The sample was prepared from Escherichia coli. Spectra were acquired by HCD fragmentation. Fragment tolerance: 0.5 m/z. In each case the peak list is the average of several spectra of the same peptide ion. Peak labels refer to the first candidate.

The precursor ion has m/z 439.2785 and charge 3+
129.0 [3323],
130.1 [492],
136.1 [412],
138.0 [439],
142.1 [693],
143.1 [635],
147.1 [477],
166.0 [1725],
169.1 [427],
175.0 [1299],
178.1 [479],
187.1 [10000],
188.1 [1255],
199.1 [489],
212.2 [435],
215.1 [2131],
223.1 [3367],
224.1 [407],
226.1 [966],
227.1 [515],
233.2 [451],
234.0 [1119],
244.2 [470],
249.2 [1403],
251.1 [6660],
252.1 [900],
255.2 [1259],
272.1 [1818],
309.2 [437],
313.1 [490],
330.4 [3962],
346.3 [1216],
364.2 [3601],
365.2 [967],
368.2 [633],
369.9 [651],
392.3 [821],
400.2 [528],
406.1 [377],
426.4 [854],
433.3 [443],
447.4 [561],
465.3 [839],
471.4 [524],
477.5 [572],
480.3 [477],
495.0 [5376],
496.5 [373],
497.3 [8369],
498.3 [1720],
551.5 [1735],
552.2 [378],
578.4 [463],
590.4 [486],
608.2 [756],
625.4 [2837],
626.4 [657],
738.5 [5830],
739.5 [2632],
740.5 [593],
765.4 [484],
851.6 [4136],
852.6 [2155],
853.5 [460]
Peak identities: 175.0 y1 +R, 272.1 y2 +P, 400.2 y3 +Q, 497.3 y4 +P, 249.2 y4++, 625.4 y5 +K, 313.1 y5++, 738.5 y6 +L, 369.9 y6++, 851.6 y7 +L, 426.4 y7++, 495.0 y8++ +H, 330.4 y8+++, 551.5 y9++ +I, 215.1 b2 +TI, 465.3 b4 +IH, 233.2 b4++, 578.4 b5 +L, 346.3 b6++ +L, 255.2 y2-NH3, 187.1 a2, 498.3 y4 isotope, 626.4 y5 isotope, 739.5 y6 isotope, 852.6 y7 isotope
Assignment: TIIHLLKPQPR
Posterior probability: 99%
Elemental formula: C61H106N18O14
Backbone bonds with an ion: 9 of 10
Protein: Type I restriction enzyme EcoKI methylase subunit (hsdM, P08957)
Order not shown by the fragments: T1-I2